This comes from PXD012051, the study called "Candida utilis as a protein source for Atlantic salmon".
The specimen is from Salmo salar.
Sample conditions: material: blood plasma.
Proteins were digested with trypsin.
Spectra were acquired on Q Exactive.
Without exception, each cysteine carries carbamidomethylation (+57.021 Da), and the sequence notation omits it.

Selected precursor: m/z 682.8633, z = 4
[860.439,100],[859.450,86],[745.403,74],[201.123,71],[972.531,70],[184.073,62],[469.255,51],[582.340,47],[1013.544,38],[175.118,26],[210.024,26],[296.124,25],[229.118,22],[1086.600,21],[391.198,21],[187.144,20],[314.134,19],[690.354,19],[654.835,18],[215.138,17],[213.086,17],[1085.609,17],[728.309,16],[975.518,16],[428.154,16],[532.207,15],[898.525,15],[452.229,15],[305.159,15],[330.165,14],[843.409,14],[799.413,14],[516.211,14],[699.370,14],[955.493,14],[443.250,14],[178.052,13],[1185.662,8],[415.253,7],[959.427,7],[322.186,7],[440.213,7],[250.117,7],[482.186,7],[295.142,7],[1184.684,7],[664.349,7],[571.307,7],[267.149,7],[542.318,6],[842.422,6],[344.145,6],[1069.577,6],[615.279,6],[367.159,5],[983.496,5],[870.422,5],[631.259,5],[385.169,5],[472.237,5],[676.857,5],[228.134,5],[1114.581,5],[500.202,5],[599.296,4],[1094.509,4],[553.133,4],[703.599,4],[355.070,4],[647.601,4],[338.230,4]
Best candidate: ITDIVKDLDPDTAM(+15.99)VLINYIFFR
Est. probability: 0.99
Other candidates: none found
Calculated mass: 2727.4193 Da | Error: +1.7 ppm | Explained intensity: 66% | Bonds covered: 16 of 22 | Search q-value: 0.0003 | Source protein: Alpha-1-antitrypsin homolog (LOC106608112, A0A1S3SAE4) | Observed mass: 2727.424 Da
Fragment ions:
175.118  y1
322.186  y2
469.255  y3
582.340  y4
745.403  y5
859.450  y6
972.531  y7
1085.609  y8
1184.684  y9
215.138  b2
330.165  b3
443.250  b4
542.318  b5
898.525  b8
1013.544  b9
699.370  b13^2
305.159  y2-17
452.229  y3-17
842.422  y6-17
955.493  y7-17
654.835  b12-18^2
690.354  b13-18^2
187.144  a2
415.253  a4
201.123  internal DI-28
213.086  internal DP
228.134  internal IN
229.118  internal DI
267.149  internal FF-28
295.142  internal FF
296.124  internal PDT-18
314.134  internal PDT
344.145  internal DLD
385.169  internal PDTA
391.198  internal INY
472.237  internal KDLD
532.207  internal PDTAM(+15.99)